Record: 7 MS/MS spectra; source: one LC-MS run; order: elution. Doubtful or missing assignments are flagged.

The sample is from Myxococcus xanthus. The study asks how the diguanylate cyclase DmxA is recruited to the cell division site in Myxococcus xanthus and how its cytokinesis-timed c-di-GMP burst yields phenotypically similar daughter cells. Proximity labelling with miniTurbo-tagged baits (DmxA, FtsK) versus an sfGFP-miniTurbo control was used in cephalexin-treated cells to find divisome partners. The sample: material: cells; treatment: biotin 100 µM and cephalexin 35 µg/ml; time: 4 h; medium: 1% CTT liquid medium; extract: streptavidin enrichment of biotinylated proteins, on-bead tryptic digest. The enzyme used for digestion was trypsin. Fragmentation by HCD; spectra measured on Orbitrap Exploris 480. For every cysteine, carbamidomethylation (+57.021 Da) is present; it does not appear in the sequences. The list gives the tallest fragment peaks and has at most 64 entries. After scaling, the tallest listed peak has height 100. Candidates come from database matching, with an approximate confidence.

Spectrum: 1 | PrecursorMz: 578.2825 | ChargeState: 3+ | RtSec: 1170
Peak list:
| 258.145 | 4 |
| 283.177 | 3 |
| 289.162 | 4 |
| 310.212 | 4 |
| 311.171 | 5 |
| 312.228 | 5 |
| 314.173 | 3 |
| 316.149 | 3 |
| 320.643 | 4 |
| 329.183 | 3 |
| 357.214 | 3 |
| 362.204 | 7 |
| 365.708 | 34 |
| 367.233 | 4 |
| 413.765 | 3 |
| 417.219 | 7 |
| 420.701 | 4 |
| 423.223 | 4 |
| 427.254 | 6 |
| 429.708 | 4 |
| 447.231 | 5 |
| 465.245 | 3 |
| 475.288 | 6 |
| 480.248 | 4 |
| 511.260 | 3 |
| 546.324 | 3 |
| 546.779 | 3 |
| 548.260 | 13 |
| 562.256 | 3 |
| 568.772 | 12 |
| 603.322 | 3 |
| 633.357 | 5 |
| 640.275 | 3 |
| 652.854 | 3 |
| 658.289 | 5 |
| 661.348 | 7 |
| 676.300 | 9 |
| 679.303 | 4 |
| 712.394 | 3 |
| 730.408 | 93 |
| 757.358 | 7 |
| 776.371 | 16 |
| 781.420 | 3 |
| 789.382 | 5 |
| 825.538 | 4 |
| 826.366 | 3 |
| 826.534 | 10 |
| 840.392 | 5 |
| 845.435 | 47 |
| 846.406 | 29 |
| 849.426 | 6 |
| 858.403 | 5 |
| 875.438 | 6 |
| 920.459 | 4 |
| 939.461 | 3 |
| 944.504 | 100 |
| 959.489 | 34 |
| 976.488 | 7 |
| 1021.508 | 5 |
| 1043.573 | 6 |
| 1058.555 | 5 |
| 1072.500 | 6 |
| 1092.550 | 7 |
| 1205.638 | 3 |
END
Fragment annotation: 289.16 -> y3; 417.22 -> y4; 548.26 -> y5; 661.35 -> y6; 776.37 -> y7; 875.44 -> y8; 976.49 -> y9; 658.29 -> b6; 757.36 -> b7; 858.40 -> b8; 429.71 -> b8^2; 1072.50 -> b10; 640.28 -> b6-H2O; 320.64 -> b6-H2O^2; 840.39 -> b8-H2O; 420.70 -> b8-H2O^2; 939.46 -> b9-H2O
Putative peptide: N[Deamidated]GRNQSVTVDIMQGGR (prob. 85%); alternatively NGRN[Deamidated]QSVTVDIMQGGR (prob. 10%)
The site of the modification is ambiguous.
Mods: deamidation on N1; Precursor mass error: -3.8 ppm

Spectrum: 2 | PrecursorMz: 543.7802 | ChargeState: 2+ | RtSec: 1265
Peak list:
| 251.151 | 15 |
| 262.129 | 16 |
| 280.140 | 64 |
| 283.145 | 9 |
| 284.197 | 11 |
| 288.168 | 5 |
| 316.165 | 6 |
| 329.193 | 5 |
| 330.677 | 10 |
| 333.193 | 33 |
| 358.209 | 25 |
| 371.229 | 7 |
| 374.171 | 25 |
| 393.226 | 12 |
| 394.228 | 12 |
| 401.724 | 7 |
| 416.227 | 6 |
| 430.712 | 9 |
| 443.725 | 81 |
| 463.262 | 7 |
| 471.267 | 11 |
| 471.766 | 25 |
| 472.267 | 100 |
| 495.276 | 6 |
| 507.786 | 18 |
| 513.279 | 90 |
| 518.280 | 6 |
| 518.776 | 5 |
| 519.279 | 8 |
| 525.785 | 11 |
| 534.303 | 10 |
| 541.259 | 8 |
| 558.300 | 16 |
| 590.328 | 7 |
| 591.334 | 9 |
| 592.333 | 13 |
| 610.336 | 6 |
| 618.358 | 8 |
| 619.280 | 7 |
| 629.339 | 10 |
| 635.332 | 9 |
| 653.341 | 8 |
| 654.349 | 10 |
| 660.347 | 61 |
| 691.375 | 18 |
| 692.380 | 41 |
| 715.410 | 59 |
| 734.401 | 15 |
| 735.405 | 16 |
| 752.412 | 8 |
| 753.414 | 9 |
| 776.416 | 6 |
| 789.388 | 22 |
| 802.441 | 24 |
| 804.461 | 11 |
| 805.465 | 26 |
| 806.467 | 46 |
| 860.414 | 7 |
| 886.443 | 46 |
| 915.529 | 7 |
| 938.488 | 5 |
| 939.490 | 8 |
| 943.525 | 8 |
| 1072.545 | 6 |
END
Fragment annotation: 329.19 -> y3; 416.23 -> y4; 513.28 -> y5; 660.35 -> y6; 330.68 -> y6^2; 789.39 -> y7; 886.44 -> y8; 443.73 -> y8^2; 374.17 -> internal PEF
Putative peptide: SLPEFPSPGR (prob. 99%)
Mods: none; Precursor mass error: -4.3 ppm; Cleavage: one end was not made by the enzyme

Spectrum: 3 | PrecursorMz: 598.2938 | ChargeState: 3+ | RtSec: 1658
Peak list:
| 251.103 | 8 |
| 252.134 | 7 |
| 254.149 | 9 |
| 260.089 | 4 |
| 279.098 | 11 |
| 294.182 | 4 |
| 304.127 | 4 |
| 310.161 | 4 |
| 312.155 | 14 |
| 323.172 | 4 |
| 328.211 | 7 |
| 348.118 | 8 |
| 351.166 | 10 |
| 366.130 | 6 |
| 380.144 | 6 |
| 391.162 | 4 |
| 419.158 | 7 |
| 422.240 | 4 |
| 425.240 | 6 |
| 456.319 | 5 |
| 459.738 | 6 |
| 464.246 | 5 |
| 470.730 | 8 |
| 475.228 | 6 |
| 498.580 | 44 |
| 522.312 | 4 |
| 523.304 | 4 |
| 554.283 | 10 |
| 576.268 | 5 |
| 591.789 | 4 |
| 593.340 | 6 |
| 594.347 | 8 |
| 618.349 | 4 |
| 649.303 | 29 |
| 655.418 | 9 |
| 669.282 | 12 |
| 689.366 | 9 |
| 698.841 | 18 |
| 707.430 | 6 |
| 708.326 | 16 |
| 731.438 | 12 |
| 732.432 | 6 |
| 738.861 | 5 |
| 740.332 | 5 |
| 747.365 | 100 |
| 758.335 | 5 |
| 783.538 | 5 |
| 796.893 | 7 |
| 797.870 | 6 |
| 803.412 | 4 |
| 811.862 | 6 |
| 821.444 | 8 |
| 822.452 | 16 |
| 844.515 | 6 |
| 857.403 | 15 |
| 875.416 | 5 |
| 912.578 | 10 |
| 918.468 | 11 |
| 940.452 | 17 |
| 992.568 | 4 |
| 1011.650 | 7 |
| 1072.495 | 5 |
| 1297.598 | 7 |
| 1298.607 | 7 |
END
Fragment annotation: 294.18 -> y2; 422.24 -> y3; 708.33 -> y6; 918.47 -> y8; 459.74 -> y8^2; 591.79 -> y10^2; 1297.60 -> y11; 649.30 -> y11^2; 698.84 -> y12^2; 747.37 -> y13^2; 498.58 -> y13^3; 796.89 -> y14^2; 875.42 -> b8; 803.41 -> y7-H2O; 738.86 -> y13-NH3^2; 857.40 -> b8-H2O; 312.16 -> internal PVD; 380.14 -> internal DLE[Cation:Na]; 391.16 -> internal DQF; 425.24 -> internal PVDL; 1298.61 -> y11 M+1
Putative peptide: EAVPVDLEPLGNDQFK with a sodium ion in place of a proton (+21.982 Da); the site is not settled (prob. 90%)

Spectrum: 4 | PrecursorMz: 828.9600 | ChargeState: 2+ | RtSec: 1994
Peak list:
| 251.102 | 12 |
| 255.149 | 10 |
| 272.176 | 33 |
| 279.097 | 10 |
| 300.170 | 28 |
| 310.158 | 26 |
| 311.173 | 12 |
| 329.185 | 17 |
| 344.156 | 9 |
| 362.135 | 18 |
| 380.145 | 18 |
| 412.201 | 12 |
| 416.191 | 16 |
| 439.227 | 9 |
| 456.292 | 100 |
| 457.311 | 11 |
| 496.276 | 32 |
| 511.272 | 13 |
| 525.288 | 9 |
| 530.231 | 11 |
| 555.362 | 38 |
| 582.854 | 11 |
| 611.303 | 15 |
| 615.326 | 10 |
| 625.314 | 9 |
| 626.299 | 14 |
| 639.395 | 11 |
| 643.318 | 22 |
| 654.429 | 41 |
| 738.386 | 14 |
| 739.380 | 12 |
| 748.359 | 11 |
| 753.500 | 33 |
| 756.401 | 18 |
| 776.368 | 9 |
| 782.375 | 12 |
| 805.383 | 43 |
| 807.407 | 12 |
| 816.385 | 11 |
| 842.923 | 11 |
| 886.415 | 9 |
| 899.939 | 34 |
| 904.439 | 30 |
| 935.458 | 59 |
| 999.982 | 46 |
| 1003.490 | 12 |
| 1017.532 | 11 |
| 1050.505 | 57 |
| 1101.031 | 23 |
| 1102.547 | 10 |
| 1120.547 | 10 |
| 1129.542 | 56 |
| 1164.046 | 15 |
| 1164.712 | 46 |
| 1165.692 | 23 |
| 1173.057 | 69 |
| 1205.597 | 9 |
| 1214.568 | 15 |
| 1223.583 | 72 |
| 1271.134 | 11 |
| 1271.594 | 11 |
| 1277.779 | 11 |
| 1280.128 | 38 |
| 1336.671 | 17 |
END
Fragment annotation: 456.29 -> y4; 555.36 -> y5; 654.43 -> y6; 753.50 -> y7; 1164.71 -> y9; 582.85 -> y9^2; 1277.78 -> y10; 639.40 -> y10^2; 279.10 -> b2; 380.15 -> b3; 904.44 -> b6; 1003.49 -> b7; 1102.55 -> b8; 362.14 -> b3-H2O; 886.42 -> b6-H2O; 251.10 -> a2; 511.27 -> internal GK[Biotin]V; 525.29 -> internal LGK[Biotin]
Putative peptide: DYTLGK[Biotin]VVVPALR (prob. 90%)
Mods: biotinylation on K6; Precursor mass error: -0.9 ppm

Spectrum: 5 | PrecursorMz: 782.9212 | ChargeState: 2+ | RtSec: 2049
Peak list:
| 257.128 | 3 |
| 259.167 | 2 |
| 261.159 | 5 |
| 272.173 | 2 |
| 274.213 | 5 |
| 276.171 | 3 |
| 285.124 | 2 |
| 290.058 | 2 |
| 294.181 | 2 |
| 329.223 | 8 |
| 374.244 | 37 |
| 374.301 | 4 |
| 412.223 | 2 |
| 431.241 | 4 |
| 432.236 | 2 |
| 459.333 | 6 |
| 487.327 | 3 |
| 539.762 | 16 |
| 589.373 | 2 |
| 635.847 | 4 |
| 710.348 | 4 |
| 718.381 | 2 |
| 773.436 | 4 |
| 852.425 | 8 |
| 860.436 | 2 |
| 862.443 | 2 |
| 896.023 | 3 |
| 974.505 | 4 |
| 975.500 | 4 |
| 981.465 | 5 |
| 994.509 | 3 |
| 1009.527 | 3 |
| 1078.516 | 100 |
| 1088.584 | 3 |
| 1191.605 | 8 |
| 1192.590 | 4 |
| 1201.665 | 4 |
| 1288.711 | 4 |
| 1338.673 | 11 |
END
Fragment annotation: 710.35 -> y6; 852.43 -> y8; 981.47 -> y9; 1078.52 -> y10; 539.76 -> y10^2; 1191.61 -> y11; 1338.67 -> y12; 374.24 -> b3; 487.33 -> b4; 459.33 -> a4; 261.16 -> internal LF
Putative peptide: ILFLPEAASTFAER (prob. 90%)
Mods: none; Precursor mass error: -1.2 ppm; Cleavage: one end was not made by the enzyme

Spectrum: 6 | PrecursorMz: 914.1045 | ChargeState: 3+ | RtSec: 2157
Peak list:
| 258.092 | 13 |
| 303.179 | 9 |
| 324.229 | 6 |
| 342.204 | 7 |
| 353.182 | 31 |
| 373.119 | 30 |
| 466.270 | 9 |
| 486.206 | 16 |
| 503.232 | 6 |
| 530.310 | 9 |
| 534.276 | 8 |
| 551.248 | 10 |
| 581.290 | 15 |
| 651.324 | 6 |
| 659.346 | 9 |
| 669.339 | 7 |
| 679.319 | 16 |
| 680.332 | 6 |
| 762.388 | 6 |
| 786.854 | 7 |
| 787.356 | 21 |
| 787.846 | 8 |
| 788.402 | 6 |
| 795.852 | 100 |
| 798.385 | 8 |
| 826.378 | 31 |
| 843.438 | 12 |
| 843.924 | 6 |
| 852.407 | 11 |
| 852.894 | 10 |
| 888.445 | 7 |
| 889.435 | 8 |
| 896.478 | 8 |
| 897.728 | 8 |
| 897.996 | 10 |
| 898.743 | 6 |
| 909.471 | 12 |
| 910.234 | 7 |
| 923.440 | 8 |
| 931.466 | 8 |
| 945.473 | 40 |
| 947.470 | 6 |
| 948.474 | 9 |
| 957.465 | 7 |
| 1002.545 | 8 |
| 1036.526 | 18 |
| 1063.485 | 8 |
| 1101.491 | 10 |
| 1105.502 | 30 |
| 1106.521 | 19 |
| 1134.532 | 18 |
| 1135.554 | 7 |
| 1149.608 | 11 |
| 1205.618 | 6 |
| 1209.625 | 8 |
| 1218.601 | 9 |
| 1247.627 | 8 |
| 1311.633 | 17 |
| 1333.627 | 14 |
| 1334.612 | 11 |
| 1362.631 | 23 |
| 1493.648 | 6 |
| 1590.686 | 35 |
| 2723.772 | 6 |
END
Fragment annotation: 303.18 -> y2; 530.31 -> y4; 659.35 -> y5; 888.45 -> y7; 945.47 -> y8; 1105.50 -> y9; 1218.60 -> y10; 1333.63 -> y11; 1493.65 -> y12; 1590.69 -> y13; 795.85 -> y13^2; 852.41 -> y14^2; 957.47 -> y16^2; 679.32 -> b6; 826.38 -> b7; 923.44 -> b8; 1036.53 -> b9; 1149.61 -> b10; 786.85 -> y13-H2O^2; 948.47 -> y16-H2O^2; 762.39 -> b7-CH4SO; 651.32 -> a6; 798.39 -> a7; 258.09 -> internal PC; 324.23 -> internal PII; 373.12 -> internal PCD; 486.21 -> internal IPCD; 787.36 -> y13-H2O^2 M+1
Putative peptide: FAELM[Oxidation]AFPIIPCDLCGTQENLQR with an M+1 precursor (prob. 99%)
Mods: oxidation on M5

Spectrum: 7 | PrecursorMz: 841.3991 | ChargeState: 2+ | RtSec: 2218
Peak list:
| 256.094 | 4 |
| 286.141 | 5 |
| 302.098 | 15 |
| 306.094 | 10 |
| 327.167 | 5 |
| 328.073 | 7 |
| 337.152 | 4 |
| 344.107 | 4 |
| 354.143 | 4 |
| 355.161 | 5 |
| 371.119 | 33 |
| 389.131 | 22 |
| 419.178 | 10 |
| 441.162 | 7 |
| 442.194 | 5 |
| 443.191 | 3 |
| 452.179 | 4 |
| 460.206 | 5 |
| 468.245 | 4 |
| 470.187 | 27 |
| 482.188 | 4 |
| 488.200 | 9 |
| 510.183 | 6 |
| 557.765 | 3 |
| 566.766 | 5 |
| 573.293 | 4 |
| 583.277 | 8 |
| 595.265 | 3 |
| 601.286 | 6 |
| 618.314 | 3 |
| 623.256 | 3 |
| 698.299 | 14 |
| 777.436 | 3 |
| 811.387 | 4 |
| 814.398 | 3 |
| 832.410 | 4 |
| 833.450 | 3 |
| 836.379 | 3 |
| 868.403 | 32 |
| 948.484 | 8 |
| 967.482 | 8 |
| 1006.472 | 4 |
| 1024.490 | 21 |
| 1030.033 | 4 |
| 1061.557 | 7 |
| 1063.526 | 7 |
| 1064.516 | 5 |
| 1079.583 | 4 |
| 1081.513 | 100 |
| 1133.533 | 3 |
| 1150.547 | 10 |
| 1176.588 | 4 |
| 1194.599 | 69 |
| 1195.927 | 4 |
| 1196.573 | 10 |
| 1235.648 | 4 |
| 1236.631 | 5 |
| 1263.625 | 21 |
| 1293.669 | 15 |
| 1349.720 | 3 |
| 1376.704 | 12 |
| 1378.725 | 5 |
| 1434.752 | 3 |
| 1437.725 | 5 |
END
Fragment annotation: none
Putative peptide: no reliable match